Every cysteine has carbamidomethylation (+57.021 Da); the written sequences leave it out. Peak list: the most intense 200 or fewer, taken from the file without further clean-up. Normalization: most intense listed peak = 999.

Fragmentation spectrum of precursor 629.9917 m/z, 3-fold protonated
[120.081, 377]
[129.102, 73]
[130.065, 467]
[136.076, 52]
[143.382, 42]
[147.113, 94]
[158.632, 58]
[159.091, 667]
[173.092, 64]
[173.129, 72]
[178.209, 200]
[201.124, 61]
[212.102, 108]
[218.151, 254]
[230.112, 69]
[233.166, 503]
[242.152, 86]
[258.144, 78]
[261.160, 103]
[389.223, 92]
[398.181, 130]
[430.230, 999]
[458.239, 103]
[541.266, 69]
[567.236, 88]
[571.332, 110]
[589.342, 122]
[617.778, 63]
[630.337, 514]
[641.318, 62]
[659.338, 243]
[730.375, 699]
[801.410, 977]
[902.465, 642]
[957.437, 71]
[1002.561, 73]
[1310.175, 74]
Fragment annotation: y_1 +K (147.113), y_2 +A (218.151), y_4 +PD (430.230), y_6 +TQ (659.338), y_7 +A (730.375), y_8 +A (801.410), y_9 +T (902.465), b_2 +FL (261.160), b_3 +Q (389.223), b_5 +SL (589.342), y_1-H2O (129.102), y_2-NH3 (201.124), y_5-NH3 (541.266), y_6-H2O (641.318), b_4-H2O (458.239), b_5-H2O (571.332), a_2 (233.166), internal-TA (173.092), internal-PN (212.102), internal-LQ (242.152), internal-PNW (398.181), imm. F (120.081), imm. W (159.091)
Ranking:
1. FLQSLPNWTAATQPDAK, secure, 99%
Modified residues: none; Elemental formula: C86H130N22O26; Monoisotopic mass: 1886.9527 Da; Cleavages seen: 10 of 16; Protein: Exocyst complex component Sec8 (LOC113495324, A0A7E5VNP9); Precursor neutral mass: 1886.953 Da; Order not fixed by the main ion series: F1-L2, S4-L5, P6-W8, T12-Q13, P14-D15

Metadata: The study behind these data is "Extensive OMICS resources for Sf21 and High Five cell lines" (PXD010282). Species in the dataset: Spodoptera frugiperda and Trichoplusia ni. Digestion protease: trypsin. Fragment peaks have been charge-reduced to 1+ wherever their charge could be determined.